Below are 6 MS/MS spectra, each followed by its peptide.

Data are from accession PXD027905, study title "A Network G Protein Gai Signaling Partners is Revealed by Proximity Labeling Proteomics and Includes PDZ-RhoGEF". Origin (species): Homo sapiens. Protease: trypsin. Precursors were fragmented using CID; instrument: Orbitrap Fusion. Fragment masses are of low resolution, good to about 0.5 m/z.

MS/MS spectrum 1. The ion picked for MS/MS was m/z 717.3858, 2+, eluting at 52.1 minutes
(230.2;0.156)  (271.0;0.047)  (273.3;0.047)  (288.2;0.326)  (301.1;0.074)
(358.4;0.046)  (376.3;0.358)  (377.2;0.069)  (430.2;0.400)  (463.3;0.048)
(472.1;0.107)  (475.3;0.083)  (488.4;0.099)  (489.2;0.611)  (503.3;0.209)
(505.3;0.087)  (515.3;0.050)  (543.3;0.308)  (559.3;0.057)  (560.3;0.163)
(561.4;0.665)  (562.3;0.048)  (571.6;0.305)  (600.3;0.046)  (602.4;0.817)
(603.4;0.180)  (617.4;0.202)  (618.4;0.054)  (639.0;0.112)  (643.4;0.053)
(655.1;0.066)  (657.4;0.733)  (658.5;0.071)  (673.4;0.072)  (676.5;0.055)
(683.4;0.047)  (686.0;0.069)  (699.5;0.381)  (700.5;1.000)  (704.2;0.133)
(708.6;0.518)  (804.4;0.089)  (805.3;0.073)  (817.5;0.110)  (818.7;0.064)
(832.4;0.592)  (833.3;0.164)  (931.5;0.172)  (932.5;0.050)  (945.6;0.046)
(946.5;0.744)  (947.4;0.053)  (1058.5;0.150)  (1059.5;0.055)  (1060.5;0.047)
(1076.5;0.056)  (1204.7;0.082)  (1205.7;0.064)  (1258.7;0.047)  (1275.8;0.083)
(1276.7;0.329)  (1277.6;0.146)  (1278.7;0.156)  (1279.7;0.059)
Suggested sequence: [TMT6plex]-GSENSQPEK[TMT6plex]
Estimated confidence: secure
Formula: C54[13C]8H102N14[15N]2O22
Measured neutral mass: 1432.757 Da
Order taken from the database: G1-E3
Assigned peaks:
(230.2;0.156)(?)  (271.0;0.047)(?)  (273.3;0.047)(?)  (288.2;0.326)(?)  (301.1;0.074)(?)
(358.4;0.046)(y1-H2O)  (376.3;0.358)(y1)  (377.2;0.069)(y1 iso1)  (430.2;0.400)(?)  (463.3;0.048)(?)
(472.1;0.107)(?)  (475.3;0.083)(a3)  (488.4;0.099)(y2-NH3)  (489.2;0.611)(?)  (503.3;0.209)(b3)
(505.3;0.087)(y2)  (515.3;0.050)(?)  (543.3;0.308)(?)  (559.3;0.057)(?)  (560.3;0.163)(?)
(561.4;0.665)(?)  (562.3;0.048)(?)  (571.6;0.305)(?)  (600.3;0.046)(b4-NH3)  (602.4;0.817)(y3)
(603.4;0.180)(y3 iso1)  (617.4;0.202)(b4)  (618.4;0.054)(b4 iso1)  (639.0;0.112)(?)  (643.4;0.053)(?)
(655.1;0.066)(?)  (657.4;0.733)(?)  (658.5;0.071)(?)  (673.4;0.072)(?)  (676.5;0.055)(?)
(683.4;0.047)(?)  (686.0;0.069)(?)  (699.5;0.381)(?)  (700.5;1.000)(?)  (704.2;0.133)(b5)
(708.6;0.518)(precursor-H2O²⁺)  (804.4;0.089)(a6)  (805.3;0.073)(?)  (817.5;0.110)(y5)  (818.7;0.064)(?)
(832.4;0.592)(b6)  (833.3;0.164)(b6 iso1)  (931.5;0.172)(y6)  (932.5;0.050)(y6 iso1)  (945.6;0.046)(?)
(946.5;0.744)(?)  (947.4;0.053)(?)  (1058.5;0.150)(b8)  (1059.5;0.055)(b8 iso1)  (1060.5;0.047)(?)
(1076.5;0.056)(?)  (1204.7;0.082)(?)  (1205.7;0.064)(?)  (1258.7;0.047)(?)  (1275.8;0.083)(?)
(1276.7;0.329)(?)  (1277.6;0.146)(?)  (1278.7;0.156)(?)  (1279.7;0.059)(?)

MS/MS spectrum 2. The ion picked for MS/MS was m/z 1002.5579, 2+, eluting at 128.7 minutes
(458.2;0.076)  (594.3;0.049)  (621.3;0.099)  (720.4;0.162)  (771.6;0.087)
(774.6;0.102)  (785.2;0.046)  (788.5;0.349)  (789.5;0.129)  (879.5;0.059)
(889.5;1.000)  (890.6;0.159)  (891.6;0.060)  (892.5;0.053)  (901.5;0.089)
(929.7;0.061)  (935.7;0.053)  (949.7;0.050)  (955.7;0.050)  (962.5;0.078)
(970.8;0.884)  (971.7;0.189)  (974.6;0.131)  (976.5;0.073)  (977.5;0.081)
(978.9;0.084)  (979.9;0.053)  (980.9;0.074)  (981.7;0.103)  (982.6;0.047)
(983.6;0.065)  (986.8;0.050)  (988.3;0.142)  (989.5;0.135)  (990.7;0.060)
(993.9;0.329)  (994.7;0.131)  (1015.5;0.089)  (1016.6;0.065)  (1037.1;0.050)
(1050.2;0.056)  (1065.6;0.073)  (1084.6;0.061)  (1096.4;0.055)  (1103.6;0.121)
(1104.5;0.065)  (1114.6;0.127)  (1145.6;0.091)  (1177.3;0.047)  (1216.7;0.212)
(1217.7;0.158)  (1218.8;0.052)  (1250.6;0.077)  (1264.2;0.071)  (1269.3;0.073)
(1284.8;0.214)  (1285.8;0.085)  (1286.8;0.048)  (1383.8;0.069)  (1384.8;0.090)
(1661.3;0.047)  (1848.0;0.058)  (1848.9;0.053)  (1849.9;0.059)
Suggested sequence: [TMT6plex]-NNYVGLVNIPTASVTGR
Estimated confidence: secure
Formula: C85[13C]4H147N24[15N]O27
Protein match: Ras GTPase-activating protein nGAP (RASAL2, Q9UJF2)
Measured neutral mass: 2003.101 Da
Order taken from the database: N1-N2, G5-L6, P10-R17
Assigned peaks:
(458.2;0.076)(b2)  (594.3;0.049)(?)  (621.3;0.099)(b3)  (720.4;0.162)(b4)  (771.6;0.087)(?)
(774.6;0.102)(?)  (785.2;0.046)(?)  (788.5;0.349)(y8)  (789.5;0.129)(y8 iso1)  (879.5;0.059)(?)
(889.5;1.000)(?)  (890.6;0.159)(?)  (891.6;0.060)(?)  (892.5;0.053)(?)  (901.5;0.089)(y9)
(929.7;0.061)(?)  (935.7;0.053)(?)  (949.7;0.050)(?)  (955.7;0.050)(?)  (962.5;0.078)(?)
(970.8;0.884)(?)  (971.7;0.189)(?)  (974.6;0.131)(?)  (976.5;0.073)(?)  (977.5;0.081)(?)
(978.9;0.084)(?)  (979.9;0.053)(?)  (980.9;0.074)(?)  (981.7;0.103)(?)  (982.6;0.047)(?)
(983.6;0.065)(?)  (986.8;0.050)(?)  (988.3;0.142)(?)  (989.5;0.135)(b7)  (990.7;0.060)(b7 iso1)
(993.9;0.329)(precursor-H2O²⁺)  (994.7;0.131)(?)  (1015.5;0.089)(y10)  (1016.6;0.065)(y10 iso1)  (1037.1;0.050)(?)
(1050.2;0.056)(?)  (1065.6;0.073)(?)  (1084.6;0.061)(?)  (1096.4;0.055)(?)  (1103.6;0.121)(b8)
(1104.5;0.065)(b8 iso1)  (1114.6;0.127)(y11)  (1145.6;0.091)(?)  (1177.3;0.047)(?)  (1216.7;0.212)(b9)
(1217.7;0.158)(b9 iso1)  (1218.8;0.052)(?)  (1250.6;0.077)(?)  (1264.2;0.071)(?)  (1269.3;0.073)(?)
(1284.8;0.214)(y13)  (1285.8;0.085)(y13 iso1)  (1286.8;0.048)(?)  (1383.8;0.069)(y14)  (1384.8;0.090)(?)
(1661.3;0.047)(?)  (1848.0;0.058)(?)  (1848.9;0.053)(?)  (1849.9;0.059)(?)

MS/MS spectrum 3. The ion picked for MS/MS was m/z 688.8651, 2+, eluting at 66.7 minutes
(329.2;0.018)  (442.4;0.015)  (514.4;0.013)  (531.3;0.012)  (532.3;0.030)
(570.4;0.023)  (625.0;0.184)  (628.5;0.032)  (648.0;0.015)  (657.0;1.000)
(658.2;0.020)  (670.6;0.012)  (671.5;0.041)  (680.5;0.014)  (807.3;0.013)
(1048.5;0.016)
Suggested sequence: [TMT6plex]-VIQPM[Oxidation]GM[Oxidation]SPR
Estimated confidence: probable
Formula: C55[13C]4H102N15[15N]O17S2
Protein match: Chaperone Ric-8A (RIC8A, Q9NPQ8)
Measured neutral mass: 1375.716 Da
Order taken from the database: V1-Q3, P4-R10
Assigned peaks:
(329.2;0.018)(?)  (442.4;0.015)(?)  (514.4;0.013)(?)  (531.3;0.012)(?)  (532.3;0.030)(?)
(570.4;0.023)(b3)  (625.0;0.184)(?)  (628.5;0.032)(?)  (648.0;0.015)(?)  (657.0;1.000)(?)
(658.2;0.020)(?)  (670.6;0.012)(?)  (671.5;0.041)(?)  (680.5;0.014)(?)  (807.3;0.013)(?)
(1048.5;0.016)(?)

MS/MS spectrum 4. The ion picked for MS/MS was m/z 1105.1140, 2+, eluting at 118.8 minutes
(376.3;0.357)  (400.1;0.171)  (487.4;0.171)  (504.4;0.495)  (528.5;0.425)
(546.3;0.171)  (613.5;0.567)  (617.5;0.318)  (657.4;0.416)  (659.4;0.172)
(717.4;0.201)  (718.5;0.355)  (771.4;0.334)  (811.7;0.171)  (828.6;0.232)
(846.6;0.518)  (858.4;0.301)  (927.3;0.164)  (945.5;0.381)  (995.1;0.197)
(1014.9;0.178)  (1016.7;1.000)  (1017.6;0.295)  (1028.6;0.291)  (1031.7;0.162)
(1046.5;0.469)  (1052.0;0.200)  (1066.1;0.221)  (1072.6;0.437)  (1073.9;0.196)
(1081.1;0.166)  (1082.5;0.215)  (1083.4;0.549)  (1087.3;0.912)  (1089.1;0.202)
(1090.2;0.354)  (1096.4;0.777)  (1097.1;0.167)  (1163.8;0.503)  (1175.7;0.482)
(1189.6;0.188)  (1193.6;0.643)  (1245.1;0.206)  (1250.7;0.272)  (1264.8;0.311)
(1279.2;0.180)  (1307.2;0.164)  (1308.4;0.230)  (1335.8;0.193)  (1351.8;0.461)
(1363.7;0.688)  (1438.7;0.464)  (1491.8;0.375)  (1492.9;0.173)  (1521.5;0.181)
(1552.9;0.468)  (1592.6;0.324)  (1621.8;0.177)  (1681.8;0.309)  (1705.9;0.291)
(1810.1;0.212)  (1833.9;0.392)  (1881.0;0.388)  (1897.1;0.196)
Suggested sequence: [TMT6plex]-VAQENSSTFGLQTLQK[TMT6plex]
Estimated confidence: secure
Formula: C91[13C]8H163N23[15N]2O31
Protein match: Probable JmjC domain-containing histone demethylation protein 2C (JMJD1C, Q15652)
Measured neutral mass: 2208.213 Da
Order taken from the database: none
Assigned peaks:
(376.3;0.357)(y1)  (400.1;0.171)(?)  (487.4;0.171)(?)  (504.4;0.495)(y2)  (528.5;0.425)(b3)
(546.3;0.171)(?)  (613.5;0.567)(?)  (617.5;0.318)(y3)  (657.4;0.416)(b4)  (659.4;0.172)(?)
(717.4;0.201)(?)  (718.5;0.355)(y4)  (771.4;0.334)(b5)  (811.7;0.171)(?)  (828.6;0.232)(y5-H2O)
(846.6;0.518)(y5)  (858.4;0.301)(b6)  (927.3;0.164)(?)  (945.5;0.381)(b7)  (995.1;0.197)(?)
(1014.9;0.178)(?)  (1016.7;1.000)(y7)  (1017.6;0.295)(y7 iso1)  (1028.6;0.291)(b8-H2O)  (1031.7;0.162)(?)
(1046.5;0.469)(b8)  (1052.0;0.200)(?)  (1066.1;0.221)(?)  (1072.6;0.437)(?)  (1073.9;0.196)(?)
(1081.1;0.166)(?)  (1082.5;0.215)(?)  (1083.4;0.549)(?)  (1087.3;0.912)(?)  (1089.1;0.202)(?)
(1090.2;0.354)(?)  (1096.4;0.777)(precursor-H2O²⁺)  (1097.1;0.167)(?)  (1163.8;0.503)(y8)  (1175.7;0.482)(b9-H2O)
(1189.6;0.188)(?)  (1193.6;0.643)(b9)  (1245.1;0.206)(?)  (1250.7;0.272)(b10)  (1264.8;0.311)(y9)
(1279.2;0.180)(?)  (1307.2;0.164)(?)  (1308.4;0.230)(?)  (1335.8;0.193)(a11)  (1351.8;0.461)(y10)
(1363.7;0.688)(b11)  (1438.7;0.464)(y11)  (1491.8;0.375)(b12)  (1492.9;0.173)(b12 iso1)  (1521.5;0.181)(?)
(1552.9;0.468)(y12)  (1592.6;0.324)(?)  (1621.8;0.177)(?)  (1681.8;0.309)(y13)  (1705.9;0.291)(b14)
(1810.1;0.212)(y14)  (1833.9;0.392)(b15)  (1881.0;0.388)(y15)  (1897.1;0.196)(?)

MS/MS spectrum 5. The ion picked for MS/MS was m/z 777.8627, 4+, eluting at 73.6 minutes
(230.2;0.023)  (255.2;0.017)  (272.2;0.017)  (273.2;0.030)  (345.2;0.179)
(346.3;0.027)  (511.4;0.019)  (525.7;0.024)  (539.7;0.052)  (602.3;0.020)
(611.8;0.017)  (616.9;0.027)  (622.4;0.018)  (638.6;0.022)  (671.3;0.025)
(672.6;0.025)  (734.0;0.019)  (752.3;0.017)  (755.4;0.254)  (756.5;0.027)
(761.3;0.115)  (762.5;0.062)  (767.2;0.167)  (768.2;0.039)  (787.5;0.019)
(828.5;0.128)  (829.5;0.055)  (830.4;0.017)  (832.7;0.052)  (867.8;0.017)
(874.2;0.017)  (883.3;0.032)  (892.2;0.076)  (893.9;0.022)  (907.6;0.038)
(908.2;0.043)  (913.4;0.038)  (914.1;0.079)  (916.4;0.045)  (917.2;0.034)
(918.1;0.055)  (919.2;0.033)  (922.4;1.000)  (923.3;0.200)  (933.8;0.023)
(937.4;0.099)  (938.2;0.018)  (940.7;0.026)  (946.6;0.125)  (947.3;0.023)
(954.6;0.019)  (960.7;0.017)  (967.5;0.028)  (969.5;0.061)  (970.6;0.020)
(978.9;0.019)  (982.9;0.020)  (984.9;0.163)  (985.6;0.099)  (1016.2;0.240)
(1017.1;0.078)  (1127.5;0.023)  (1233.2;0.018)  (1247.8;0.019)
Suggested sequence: [TMT6plex]-DPC[Carbamidomethyl]C[Carbamidomethyl]C[Carbamidomethyl]RPVTC[Carbamidomethyl]QTTVC[Carbamidomethyl]RPVTC[Carbamidomethyl]VPR
Estimated confidence: secure
Formula: C121[13C]4H211N40[15N]O39S6
Measured neutral mass: 3107.422 Da
Order taken from the database: P2-C3, P7-V8, T9-Q11, P17-V21, P22-R23
Assigned peaks:
(230.2;0.023)(?)  (255.2;0.017)(?)  (272.2;0.017)(?)  (273.2;0.030)(?)  (345.2;0.179)(b1)
(346.3;0.027)(?)  (511.4;0.019)(?)  (525.7;0.024)(?)  (539.7;0.052)(?)  (602.3;0.020)(b3)
(611.8;0.017)(?)  (616.9;0.027)(?)  (622.4;0.018)(?)  (638.6;0.022)(?)  (671.3;0.025)(?)
(672.6;0.025)(?)  (734.0;0.019)(?)  (752.3;0.017)(?)  (755.4;0.254)(?)  (756.5;0.027)(?)
(761.3;0.115)(b16³⁺)  (762.5;0.062)(b4)  (767.2;0.167)(?)  (768.2;0.039)(?)  (787.5;0.019)(?)
(828.5;0.128)(y7)  (829.5;0.055)(y7 iso1)  (830.4;0.017)(?)  (832.7;0.052)(b11²⁺)  (867.8;0.017)(?)
(874.2;0.017)(?)  (883.3;0.032)(?)  (892.2;0.076)(?)  (893.9;0.022)(?)  (907.6;0.038)(?)
(908.2;0.043)(?)  (913.4;0.038)(?)  (914.1;0.079)(?)  (916.4;0.045)(?)  (917.2;0.034)(?)
(918.1;0.055)(y15²⁺)  (919.2;0.033)(?)  (922.4;1.000)(b5)  (923.3;0.200)(b5 iso1)  (933.8;0.023)(b13²⁺)
(937.4;0.099)(?)  (938.2;0.018)(?)  (940.7;0.026)(?)  (946.6;0.125)(b21³⁺)  (947.3;0.023)(?)
(954.6;0.019)(?)  (960.7;0.017)(?)  (967.5;0.028)(?)  (969.5;0.061)(?)  (970.6;0.020)(?)
(978.9;0.019)(?)  (982.9;0.020)(b14²⁺)  (984.9;0.163)(y8)  (985.6;0.099)(?)  (1016.2;0.240)(y17²⁺)
(1017.1;0.078)(?)  (1127.5;0.023)(y9-NH3)  (1233.2;0.018)(?)  (1247.8;0.019)(?)

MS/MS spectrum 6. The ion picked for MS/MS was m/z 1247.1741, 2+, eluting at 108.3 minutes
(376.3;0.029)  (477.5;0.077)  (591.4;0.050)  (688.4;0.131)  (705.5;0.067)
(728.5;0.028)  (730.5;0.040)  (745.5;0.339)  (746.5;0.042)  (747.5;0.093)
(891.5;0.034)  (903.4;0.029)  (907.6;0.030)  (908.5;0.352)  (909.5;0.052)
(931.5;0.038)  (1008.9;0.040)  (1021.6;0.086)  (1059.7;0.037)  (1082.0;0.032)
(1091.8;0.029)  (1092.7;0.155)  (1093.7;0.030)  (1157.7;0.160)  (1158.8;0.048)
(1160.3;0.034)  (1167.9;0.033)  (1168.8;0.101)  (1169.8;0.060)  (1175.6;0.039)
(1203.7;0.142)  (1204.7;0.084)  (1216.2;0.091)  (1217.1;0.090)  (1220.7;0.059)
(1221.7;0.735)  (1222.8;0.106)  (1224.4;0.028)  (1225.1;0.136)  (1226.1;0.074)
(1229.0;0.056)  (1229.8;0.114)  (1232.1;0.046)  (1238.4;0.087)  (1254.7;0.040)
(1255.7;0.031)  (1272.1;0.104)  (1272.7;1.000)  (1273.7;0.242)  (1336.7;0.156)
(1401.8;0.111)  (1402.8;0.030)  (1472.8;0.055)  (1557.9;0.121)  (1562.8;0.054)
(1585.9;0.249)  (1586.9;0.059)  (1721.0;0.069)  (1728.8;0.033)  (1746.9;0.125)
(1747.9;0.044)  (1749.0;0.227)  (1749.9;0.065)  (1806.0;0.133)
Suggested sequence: [TMT6plex]-TFLRPSPEDEAIYGPNTK[TMT6plex]
Estimated confidence: secure
Formula: C107[13C]8H179N25[15N]2O34
Protein match: Tight junction protein 2 (TJP2, Q9UDY2)
Measured neutral mass: 2492.334 Da
Order taken from the database: T1-R4, P5-S6, P7-E8, P15-N16
Assigned peaks:
(376.3;0.029)(y1)  (477.5;0.077)(y2)  (591.4;0.050)(?)  (688.4;0.131)(y4)  (705.5;0.067)(?)
(728.5;0.028)(y5-NH3)  (730.5;0.040)(b4-NH3)  (745.5;0.339)(y5)  (746.5;0.042)(y5 iso1)  (747.5;0.093)(b4)
(891.5;0.034)(y6-NH3)  (903.4;0.029)(?)  (907.6;0.030)(?)  (908.5;0.352)(y6)  (909.5;0.052)(y6 iso1)
(931.5;0.038)(b6)  (1008.9;0.040)(?)  (1021.6;0.086)(y7)  (1059.7;0.037)(?)  (1082.0;0.032)(?)
(1091.8;0.029)(?)  (1092.7;0.155)(y8)  (1093.7;0.030)(y8 iso1)  (1157.7;0.160)(b8)  (1158.8;0.048)(b8 iso1)
(1160.3;0.034)(?)  (1167.9;0.033)(?)  (1168.8;0.101)(?)  (1169.8;0.060)(?)  (1175.6;0.039)(?)
(1203.7;0.142)(y9-H2O)  (1204.7;0.084)(?)  (1216.2;0.091)(?)  (1217.1;0.090)(?)  (1220.7;0.059)(?)
(1221.7;0.735)(y9)  (1222.8;0.106)(y9 iso1)  (1224.4;0.028)(?)  (1225.1;0.136)(?)  (1226.1;0.074)(?)
(1229.0;0.056)(?)  (1229.8;0.114)(?)  (1232.1;0.046)(?)  (1238.4;0.087)(precursor-H2O²⁺)  (1254.7;0.040)(b9-H2O)
(1255.7;0.031)(?)  (1272.1;0.104)(?)  (1272.7;1.000)(b9)  (1273.7;0.242)(b9 iso1)  (1336.7;0.156)(y10)
(1401.8;0.111)(b10)  (1402.8;0.030)(b10 iso1)  (1472.8;0.055)(b11)  (1557.9;0.121)(a12)  (1562.8;0.054)(y12)
(1585.9;0.249)(b12)  (1586.9;0.059)(b12 iso1)  (1721.0;0.069)(a13)  (1728.8;0.033)(y14-H2O)  (1746.9;0.125)(y14)
(1747.9;0.044)(y14 iso1)  (1749.0;0.227)(b13)  (1749.9;0.065)(b13 iso1)  (1806.0;0.133)(b14)